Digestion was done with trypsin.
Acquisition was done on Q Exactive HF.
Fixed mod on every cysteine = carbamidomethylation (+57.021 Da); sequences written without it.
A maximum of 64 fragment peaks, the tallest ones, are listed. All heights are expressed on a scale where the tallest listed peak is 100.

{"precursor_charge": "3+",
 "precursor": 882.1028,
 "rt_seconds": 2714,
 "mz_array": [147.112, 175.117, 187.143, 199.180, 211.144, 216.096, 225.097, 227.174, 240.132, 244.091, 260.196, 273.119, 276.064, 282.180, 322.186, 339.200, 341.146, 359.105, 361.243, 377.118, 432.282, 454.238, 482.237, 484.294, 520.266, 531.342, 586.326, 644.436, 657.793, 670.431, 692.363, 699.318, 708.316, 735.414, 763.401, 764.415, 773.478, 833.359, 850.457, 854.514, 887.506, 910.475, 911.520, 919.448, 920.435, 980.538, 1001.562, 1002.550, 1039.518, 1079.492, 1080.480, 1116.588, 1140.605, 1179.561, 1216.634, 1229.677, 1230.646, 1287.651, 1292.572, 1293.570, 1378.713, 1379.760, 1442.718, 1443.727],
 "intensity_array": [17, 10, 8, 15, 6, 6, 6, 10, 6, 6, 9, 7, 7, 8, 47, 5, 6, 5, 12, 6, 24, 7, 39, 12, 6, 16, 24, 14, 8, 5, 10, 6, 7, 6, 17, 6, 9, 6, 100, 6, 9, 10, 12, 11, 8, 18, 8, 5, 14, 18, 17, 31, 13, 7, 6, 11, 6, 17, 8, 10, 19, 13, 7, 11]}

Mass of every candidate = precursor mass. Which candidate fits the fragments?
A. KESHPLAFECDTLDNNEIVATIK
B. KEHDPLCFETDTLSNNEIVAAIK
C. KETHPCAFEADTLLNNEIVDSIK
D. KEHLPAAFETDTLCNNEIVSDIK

Answer: A

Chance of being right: 0.99
Marked peaks:
* 482.237 = b4
* 1116.588 = y10
* 432.282 = y4
* 763.401 = b7
* 147.112 = y1
* 531.342 = y5
* 1039.518 = b9
* 644.436 = y6
* 361.243 = y3
* 1229.677 = y11
* 910.475 = b8
* 692.363 = b6
* 887.506 = y8
* 260.196 = y2
* 773.478 = y7
* 1001.562 = y9
* 657.793 = b11++
* 282.180 = internal-PLA
* 708.316 = b12++
* 454.238 = a4
* 240.132 = b2-H2O
* 699.318 = b12-H2O++
* 520.266 = b9++
* 735.414 = a7